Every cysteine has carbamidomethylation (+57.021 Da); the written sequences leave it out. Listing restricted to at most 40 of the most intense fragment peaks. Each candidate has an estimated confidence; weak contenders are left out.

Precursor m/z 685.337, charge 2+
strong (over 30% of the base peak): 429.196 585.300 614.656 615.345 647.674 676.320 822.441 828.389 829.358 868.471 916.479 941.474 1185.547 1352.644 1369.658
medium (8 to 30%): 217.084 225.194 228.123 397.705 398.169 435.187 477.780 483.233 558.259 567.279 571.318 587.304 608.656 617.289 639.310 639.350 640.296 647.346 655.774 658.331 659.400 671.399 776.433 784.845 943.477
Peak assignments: y4-18 = 435.187, b6-18 = 639.310, b6-17 = 640.296, b10-18^2+ = 567.279, precursor-18^2+ = 676.320, precursor = 1369.658
Sequence: KSPETNLFSM[Oxidation]TV [0.60] / another sequence or form [0.40]
Observed mass: 1368.659 Da

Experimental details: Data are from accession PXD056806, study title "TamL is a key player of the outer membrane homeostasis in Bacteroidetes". Organism of origin: Flavobacterium johnsoniae. Conditions of this sample: medium: CYE medium. Cleavage enzyme: trypsin. The experiment used timsTOF Pro as its mass spectrometer.